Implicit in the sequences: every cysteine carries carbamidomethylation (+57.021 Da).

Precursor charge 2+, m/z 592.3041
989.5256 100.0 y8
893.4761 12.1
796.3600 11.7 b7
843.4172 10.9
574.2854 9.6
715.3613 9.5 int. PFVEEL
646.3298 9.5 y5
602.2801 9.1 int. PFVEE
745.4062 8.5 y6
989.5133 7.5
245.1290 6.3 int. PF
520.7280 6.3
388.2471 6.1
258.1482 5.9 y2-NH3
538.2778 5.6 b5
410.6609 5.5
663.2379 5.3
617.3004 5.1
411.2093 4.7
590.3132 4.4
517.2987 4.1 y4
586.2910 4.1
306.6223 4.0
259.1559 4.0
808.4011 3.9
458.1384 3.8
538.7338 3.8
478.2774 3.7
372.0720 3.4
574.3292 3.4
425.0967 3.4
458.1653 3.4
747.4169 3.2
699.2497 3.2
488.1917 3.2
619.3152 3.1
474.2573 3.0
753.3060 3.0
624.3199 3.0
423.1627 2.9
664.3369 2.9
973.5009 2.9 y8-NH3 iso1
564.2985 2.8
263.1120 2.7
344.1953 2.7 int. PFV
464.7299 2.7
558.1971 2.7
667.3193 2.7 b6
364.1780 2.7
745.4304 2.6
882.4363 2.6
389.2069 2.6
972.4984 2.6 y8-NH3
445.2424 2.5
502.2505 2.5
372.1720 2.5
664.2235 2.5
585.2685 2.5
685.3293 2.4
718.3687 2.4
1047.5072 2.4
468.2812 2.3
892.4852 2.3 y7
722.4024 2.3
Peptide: GHPFVEELQK
Chance of being right: 0.99
Lower-ranked matches: none close
Modifications: none
Explained intensity: 49%
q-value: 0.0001
Source protein: Corrinoid adenosyltransferase MMAB (MMAB, Q58D49)
Protein positions: 101-110
Species: Bos taurus
Order not shown by the fragments: G1-H2, L8-K10

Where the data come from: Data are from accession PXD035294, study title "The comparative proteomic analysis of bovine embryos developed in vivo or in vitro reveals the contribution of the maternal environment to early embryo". The sample analysed here came from Bos taurus. Conditions of this sample: material: pool of 4 embryos; time: 8-12 cell stage. Proteolysis was carried out with trypsin. MS used: timsTOF.